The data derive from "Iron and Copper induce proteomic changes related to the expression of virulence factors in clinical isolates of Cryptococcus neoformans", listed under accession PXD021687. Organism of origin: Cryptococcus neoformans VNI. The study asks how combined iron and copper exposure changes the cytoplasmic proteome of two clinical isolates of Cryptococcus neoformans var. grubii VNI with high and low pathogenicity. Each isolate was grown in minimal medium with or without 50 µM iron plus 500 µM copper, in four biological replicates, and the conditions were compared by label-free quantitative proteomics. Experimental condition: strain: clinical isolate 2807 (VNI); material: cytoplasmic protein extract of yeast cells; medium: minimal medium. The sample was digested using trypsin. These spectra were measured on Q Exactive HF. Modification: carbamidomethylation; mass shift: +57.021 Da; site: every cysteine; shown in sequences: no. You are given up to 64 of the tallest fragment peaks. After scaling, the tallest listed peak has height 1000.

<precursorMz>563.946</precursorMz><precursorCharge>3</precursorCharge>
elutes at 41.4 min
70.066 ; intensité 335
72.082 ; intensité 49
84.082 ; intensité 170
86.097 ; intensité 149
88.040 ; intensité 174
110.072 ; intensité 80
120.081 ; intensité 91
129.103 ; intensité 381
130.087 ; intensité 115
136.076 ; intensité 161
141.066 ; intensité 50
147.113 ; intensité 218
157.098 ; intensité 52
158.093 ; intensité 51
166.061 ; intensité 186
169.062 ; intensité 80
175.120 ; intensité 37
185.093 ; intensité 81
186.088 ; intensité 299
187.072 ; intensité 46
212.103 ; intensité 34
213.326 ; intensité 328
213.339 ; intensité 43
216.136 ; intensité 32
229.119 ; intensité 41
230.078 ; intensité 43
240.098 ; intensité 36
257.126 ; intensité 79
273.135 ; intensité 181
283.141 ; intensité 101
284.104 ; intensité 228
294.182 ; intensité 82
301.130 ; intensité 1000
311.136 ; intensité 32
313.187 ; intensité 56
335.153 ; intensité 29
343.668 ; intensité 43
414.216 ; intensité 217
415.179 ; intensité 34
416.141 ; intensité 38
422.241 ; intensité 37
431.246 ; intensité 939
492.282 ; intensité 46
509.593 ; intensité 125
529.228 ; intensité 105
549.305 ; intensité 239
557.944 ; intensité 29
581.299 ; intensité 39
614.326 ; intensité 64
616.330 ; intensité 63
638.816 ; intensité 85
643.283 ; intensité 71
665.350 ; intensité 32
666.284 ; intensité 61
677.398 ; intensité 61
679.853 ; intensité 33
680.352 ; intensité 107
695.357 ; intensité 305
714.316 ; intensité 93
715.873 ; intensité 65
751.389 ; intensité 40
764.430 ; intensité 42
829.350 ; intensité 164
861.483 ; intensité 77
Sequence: YHIDNADPSKGPTFK
Assignment confidence: 99%
Mods: none
Monoisotopic mass: 1688.8158 Da
Intensity explained: 77%
From protein: Fatty acid synthase subunit alpha, fungi type (CNAG_02100, J9VSX5)
Position in protein: 37-51
Measured neutral mass: 1688.816 Da
Residues whose order the peaks leave open: P12-T13
Annotated peaks: P immonium 70.066; K-NH3 immonium 84.082; L/I immonium 86.097; D immonium 88.040; H immonium 110.072; F immonium 120.081; y1-H2O 129.103; y1-NH3 130.087; Y immonium 136.076; y1 147.113; internal PS-CO 157.098; internal NA-CO 158.093; internal PS 185.093; internal NA 186.088; internal AD 187.072; internal SK 216.136; internal ID 229.119; internal DN 230.078; a2 273.135; y2 294.182; b2 301.130; internal PSK 313.187; b3 414.216; b7++ 415.179; internal DNAD 416.141; y8-H2O++ 422.241; y8++ 431.246; y4 492.282; y14+++ 509.593; y5 549.305; precursor-H2O+++ 557.944; y11++ 581.299; y12++ 638.816; b5 643.283; y6 677.398; y13++ 695.357; b6 714.316; y7 764.430; b7 829.350; y8 861.483